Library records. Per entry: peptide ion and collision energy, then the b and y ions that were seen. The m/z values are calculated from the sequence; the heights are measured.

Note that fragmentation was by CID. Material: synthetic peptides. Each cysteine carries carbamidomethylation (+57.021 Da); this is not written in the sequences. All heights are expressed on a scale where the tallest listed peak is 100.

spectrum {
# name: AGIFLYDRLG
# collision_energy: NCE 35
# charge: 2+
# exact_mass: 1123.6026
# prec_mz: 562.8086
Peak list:
189.123;4 [y2+]
242.150;11 [b3+]
345.224;7 [y3+]
389.218;18 [b4+]
442.237;10 [y7++]
460.251;33 [y4+]
468.751;20 [b8++]
498.779;13 [y8++]
502.302;41 [b5+]
525.293;66 [b9++]
527.290;5 [y9++]
623.315;100 [y5+]
665.366;16 [b6+]
736.399;50 [y6+]
780.393;5 [b7+]
883.467;46 [y7+]
936.494;33 [b8+]
}

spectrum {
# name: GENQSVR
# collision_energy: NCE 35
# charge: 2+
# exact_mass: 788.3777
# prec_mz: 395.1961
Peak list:
175.119;22 [y1+]
187.071;38 [b2+]
245.143;28 [y4++]
274.187;13 [y2+]
301.114;9 [b3+]
302.164;73 [y5++]
361.219;42 [y3+]
366.685;8 [y6++]
429.173;14 [b4+]
489.278;19 [y4+]
516.205;6 [b5+]
603.321;100 [y5+]
615.273;10 [b6+]
}

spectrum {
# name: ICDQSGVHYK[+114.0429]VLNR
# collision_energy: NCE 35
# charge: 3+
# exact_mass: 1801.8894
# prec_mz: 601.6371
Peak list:
274.122;7 [b2+]
289.162;2 [y2+]
372.230;1 [y5++]
389.149;3 [b3+]
402.246;2 [y3+]
449.198;2 [b8++]
453.761;3 [y6++]
501.314;4 [y4+]
517.208;2 [b4+]
522.291;7 [y7++]
530.729;2 [b9++]
571.825;5 [y8++]
643.852;14 [y10++]
651.798;2 [b10++]
701.333;2 [b11++]
707.881;10 [y11++]
743.452;2 [y5+]
757.875;5 [b12++]
765.395;100 [y12++]
814.896;2 [b13++]
845.410;21 [y13++]
897.388;1 [b8+]
906.516;2 [y6+]
}

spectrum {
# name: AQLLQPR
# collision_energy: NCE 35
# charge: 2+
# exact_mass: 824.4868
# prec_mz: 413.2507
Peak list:
200.103;45 [b2+]
272.172;28 [y2+]
313.187;34 [b3+]
313.703;3 [y5++]
377.732;4 [y6++]
400.230;22 [y3+]
426.271;11 [b4+]
513.314;51 [y4+]
554.330;19 [b5+]
626.398;100 [y5+]
}